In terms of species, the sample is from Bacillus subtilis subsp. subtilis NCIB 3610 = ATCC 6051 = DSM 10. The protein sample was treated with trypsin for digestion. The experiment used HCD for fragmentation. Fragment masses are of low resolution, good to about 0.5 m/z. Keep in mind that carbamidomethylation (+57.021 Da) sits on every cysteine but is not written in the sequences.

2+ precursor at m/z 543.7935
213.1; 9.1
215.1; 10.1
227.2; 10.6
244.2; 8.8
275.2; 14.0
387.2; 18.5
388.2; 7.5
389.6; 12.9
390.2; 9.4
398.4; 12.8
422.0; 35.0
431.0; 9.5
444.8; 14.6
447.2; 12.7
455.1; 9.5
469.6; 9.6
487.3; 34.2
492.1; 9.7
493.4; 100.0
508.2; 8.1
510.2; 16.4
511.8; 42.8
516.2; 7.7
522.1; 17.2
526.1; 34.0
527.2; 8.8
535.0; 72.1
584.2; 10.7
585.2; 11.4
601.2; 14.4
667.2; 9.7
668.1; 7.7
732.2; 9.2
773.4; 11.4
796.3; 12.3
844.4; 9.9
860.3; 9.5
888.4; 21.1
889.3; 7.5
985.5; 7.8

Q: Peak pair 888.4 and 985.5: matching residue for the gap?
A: gap=97.1; residue=proline (P); residue mass=97.1

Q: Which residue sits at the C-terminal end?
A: The residue is lysine (K).

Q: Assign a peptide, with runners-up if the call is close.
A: TPDEQQLKK
Assignment confidence: confident, 99%
Also possible: none close

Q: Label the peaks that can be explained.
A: 275.2 -> y2 | 387.2 -> y6²⁺ | 444.8 -> y7²⁺ | 493.4 -> y8²⁺ | 516.2 -> y4 | 535.0 -> precursor-H2O²⁺ | 773.4 -> y6 | 888.4 -> y7 | 889.3 -> y7 M+1 | 985.5 -> y8

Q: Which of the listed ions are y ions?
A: y2, y4, y6, y7 and y8.

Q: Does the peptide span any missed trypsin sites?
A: missed=1; after K8.

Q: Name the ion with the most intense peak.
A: m/z 493.4 is identified as y8²⁺, representing the last 8 residues (PDEQQLKK), charge 2+.

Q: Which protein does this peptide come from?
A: ATP-dependent protease PrkA (prkA, P39134), residues 591 to 599.